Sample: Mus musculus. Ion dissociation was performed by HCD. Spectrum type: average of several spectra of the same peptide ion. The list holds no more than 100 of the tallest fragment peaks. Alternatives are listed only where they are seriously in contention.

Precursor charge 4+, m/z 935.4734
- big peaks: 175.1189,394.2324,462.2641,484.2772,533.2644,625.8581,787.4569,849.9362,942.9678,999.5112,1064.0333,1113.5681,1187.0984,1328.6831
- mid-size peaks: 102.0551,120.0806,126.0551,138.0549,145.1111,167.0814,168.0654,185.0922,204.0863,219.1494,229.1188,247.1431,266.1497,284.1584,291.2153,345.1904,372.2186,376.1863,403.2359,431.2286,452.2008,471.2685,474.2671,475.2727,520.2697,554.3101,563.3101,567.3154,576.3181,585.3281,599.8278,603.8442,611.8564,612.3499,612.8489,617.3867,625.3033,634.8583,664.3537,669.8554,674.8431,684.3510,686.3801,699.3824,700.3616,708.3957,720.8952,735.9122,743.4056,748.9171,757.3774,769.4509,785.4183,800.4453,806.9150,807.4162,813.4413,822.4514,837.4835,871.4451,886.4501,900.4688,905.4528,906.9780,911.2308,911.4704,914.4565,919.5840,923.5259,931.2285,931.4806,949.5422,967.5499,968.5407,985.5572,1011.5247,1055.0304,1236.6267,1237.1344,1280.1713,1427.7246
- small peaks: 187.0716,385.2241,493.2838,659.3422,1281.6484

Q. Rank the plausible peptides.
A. [iTRAQ4plex]-AEK[iTRAQ4plex]TS[Phospho]PTPSVFVELGEEELEAVTARPEAVER, 85%; [iTRAQ4plex]-AEK[iTRAQ4plex]T[Phospho]SPTPSVFVELGEEELEAVTARPEAVER, 10%

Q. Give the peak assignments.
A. 102.06: Imm-E; 120.08: Imm-F; 145.11: cleaved tag; 167.08: internal PS-H2O; 175.12: y_1; 185.09: internal PS; 187.07: internal GE; 219.15: internal VF-CO; 229.12: internal VE; 247.14: internal VF; 266.15: internal PSV-H2O; 284.16: internal PSV; 345.19: b_2; 376.19: internal FVE; 385.22: y_3-H2O; 394.23: b_5-H3PO4(2+); 403.24: y_3; 431.23: internal PSVF; 474.27: y_4; 493.28: b_7-H3PO4(2+); 533.26: b_7-H2O(2+); 585.33: b_9-H3PO4(2+); 599.83: y_11(2+); 617.39: b_3; 625.30: b_9-H2O(2+); 634.86: b_10-H3PO4(2+); 659.34: internal PSVFVE; 664.35: y_12(2+); 674.84: b_10-H2O(2+); 700.36: y_6; 708.40: b_11-H3PO4(2+); 720.90: y_13(2+); 757.38: b_11(2+); 785.42: y_14(2+); 787.46: b_5-H3PO4; 806.92: b_12(2+); 807.42: b_12(2+) isotope; 822.45: b_13-H3PO4(2+); 849.94: y_15(2+); 871.45: b_13(2+); 905.45: y_16-H2O(2+); 914.46: y_16(2+); 931.23: p-NH3(4+); 931.48: p-NH3(4+) isotope; 942.97: y_17(2+); 985.56: b_7-H3PO4; 999.51: y_18(2+); 1011.52: y_9-NH3; 1055.03: y_19-H2O(2+); 1064.03: y_19(2+); 1113.57: y_20(2+); 1187.10: y_21(2+); 1236.63: y_22(2+); 1237.13: y_22(2+) isotope; 1328.68: y_24(2+); 1427.72: y_26(2+)

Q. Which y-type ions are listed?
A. y1, y3, y4, y6, y11, y12, y13, y14, y15, y16, y17, y18, y19, y20, y21, y22, y24 and y26.

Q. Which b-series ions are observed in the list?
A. b2, b3, b11, b12 and b13.

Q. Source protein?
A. Bcl-2-like protein 13 (Bcl2l13, P59017), residues 339 to 369.

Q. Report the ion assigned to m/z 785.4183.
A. The peak at m/z 785.4183 belongs to y_14(2+), i.e. the last 14 residues (ELEAVTARPEAVER), charge 2+.